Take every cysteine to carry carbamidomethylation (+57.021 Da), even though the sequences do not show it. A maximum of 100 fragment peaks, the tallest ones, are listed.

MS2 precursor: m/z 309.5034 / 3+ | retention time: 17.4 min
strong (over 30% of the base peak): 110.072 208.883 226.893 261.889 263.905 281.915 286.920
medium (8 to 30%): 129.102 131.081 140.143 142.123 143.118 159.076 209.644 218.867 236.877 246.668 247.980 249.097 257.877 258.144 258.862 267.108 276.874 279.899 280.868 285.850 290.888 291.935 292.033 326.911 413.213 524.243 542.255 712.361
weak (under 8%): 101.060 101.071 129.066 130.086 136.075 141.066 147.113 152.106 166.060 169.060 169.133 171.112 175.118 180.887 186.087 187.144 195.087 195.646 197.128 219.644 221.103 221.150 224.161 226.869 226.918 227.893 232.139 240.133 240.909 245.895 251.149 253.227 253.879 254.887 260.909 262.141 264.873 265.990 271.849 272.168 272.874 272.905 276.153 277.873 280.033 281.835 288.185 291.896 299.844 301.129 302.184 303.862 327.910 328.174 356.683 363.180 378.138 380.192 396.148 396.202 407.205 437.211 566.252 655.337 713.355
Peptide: LTGLEHEK
Confidence: 0.99
Formula: C40H67N11O14
Monoisotopic mass: 925.4869 Da
Error: +1.6 ppm
Neutral mass: 925.488 Da
Order not fixed by the main ion series: none
Assigned peaks: {"y_1": 147.113, "y_2": 276.153, "y_3": 413.213, "y_4": 542.255, "y_5": 655.337, "y_5^2": 328.174, "y_6": 712.361, "y_6^2": 356.683, "y_7^2": 407.205, "y_1-H2O": 129.102, "y_1-NH3": 130.086, "y_2-H2O": 258.144, "y_4-H2O": 524.243, "b_2-H2O": 197.128, "a_2": 187.144, "Imm-H": 110.072}

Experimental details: For digestion, trypsin was used. Fragmentation: HCD; instrument: Q Exactive HF.